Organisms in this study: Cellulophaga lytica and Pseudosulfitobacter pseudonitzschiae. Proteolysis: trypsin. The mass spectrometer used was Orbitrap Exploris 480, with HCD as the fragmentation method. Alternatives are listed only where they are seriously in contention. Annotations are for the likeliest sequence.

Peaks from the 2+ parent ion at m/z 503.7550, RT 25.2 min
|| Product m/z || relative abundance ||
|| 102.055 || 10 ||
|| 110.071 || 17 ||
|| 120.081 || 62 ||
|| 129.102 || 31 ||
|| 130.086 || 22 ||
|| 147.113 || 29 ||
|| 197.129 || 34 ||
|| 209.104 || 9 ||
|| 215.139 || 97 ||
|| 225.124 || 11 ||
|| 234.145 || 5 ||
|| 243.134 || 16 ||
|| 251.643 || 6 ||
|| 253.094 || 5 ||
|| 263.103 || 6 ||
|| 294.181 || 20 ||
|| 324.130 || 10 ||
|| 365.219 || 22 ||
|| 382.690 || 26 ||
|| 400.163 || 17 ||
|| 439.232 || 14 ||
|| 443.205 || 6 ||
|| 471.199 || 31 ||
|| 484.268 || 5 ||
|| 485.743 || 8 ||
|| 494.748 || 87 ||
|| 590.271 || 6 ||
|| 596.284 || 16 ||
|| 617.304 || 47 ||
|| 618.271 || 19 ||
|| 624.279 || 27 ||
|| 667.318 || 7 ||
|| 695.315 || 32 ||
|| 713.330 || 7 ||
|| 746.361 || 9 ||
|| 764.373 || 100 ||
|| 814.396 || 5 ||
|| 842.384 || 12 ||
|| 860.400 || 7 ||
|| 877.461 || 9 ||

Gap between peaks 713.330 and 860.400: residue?
The interval measures 147.070 and matches phenylalanine (F), residue mass 147.068.

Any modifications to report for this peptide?
No.

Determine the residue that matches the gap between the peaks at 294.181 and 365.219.
The gap amounts to 71.038; the matching residue is alanine (A) at residue mass 71.037.

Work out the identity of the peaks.
102.055 is a1, 110.071 is immonium H, 120.081 is immonium F, 129.102 is y1-H2O, 130.086 is y1-NH3, 147.113 is y1, 209.104 is int(HA), 215.139 is a2, 225.124 is b2-H2O, 243.134 is b2, 251.643 is y4^2, 253.094 is int(DH), 263.103 is int(FD), 294.181 is y2, 324.130 is int(DHA), 365.219 is y3, 382.690 is y6^2, 400.163 is int(FDH), 439.232 is y7^2, 471.199 is int(FDHA), 484.268 is y4-H2O, 494.748 is p-H2O^2, 617.304 is y5, 624.279 is b5-H2O, 695.315 is b6-H2O, 713.330 is b6, 746.361 is y6-H2O, 764.373 is y6, 842.384 is b7-H2O, 860.400 is b7, 877.461 is y7

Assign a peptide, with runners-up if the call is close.
ELFDHAFK, 99%